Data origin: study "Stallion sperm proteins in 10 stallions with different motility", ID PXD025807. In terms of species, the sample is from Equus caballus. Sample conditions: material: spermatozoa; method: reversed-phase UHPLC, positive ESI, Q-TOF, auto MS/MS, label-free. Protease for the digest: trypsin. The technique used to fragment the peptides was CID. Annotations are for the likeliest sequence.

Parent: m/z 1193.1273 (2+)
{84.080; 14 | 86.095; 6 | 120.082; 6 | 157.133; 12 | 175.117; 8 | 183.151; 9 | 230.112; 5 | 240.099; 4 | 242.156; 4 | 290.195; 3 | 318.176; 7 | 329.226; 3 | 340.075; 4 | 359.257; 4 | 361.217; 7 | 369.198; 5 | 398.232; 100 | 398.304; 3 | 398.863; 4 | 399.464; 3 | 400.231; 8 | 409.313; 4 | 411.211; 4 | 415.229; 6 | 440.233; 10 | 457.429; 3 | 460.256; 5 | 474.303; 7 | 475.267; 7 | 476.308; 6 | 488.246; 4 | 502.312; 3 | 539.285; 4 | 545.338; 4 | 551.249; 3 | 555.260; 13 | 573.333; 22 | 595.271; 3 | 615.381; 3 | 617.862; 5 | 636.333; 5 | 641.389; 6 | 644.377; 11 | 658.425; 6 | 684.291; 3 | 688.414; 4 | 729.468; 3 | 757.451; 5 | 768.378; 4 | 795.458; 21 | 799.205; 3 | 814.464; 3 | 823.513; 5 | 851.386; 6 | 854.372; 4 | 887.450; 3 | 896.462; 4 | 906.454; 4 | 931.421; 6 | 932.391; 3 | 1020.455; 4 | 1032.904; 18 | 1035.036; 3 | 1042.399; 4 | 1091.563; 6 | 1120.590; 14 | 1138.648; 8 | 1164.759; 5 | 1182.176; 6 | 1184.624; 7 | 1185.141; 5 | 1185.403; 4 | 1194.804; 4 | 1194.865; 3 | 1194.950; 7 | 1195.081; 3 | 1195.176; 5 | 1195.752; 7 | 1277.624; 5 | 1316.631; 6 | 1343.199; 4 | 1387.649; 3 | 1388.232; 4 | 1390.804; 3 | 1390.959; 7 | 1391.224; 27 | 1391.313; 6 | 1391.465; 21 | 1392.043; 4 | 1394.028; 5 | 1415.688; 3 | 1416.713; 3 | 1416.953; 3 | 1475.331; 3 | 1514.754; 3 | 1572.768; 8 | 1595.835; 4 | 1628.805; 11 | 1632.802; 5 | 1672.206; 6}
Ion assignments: y(1) +R = 175.117, y(3) +GH = 369.198, y(4) +A = 440.233, y(5) +D = 555.260, y(7) +NV = 768.378, y(8) +Y = 931.421, y(12) = 1316.631, y(13) +V = 1415.688, y(14) +V = 1514.754, y(16) +GG = 1628.805, b(3) +FGL = 318.176, b(6) +ALA = 573.333, b(8) +IA = 757.451, b(9) +G = 814.464, a(6) = 545.338, prec-NH3++ = 1184.624, imm(L/I) = 86.095, imm(F) = 120.082
Proposed peptide: FGLALAIAGGVVNSALYNVDAGHR, 0.98
Precursor error: -8.4 ppm
Bond coverage: 13 of 23
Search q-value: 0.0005
From protein: Prohibitin (PHB1, A0A3Q2H5B0)
Neutral mass: 2384.240 Da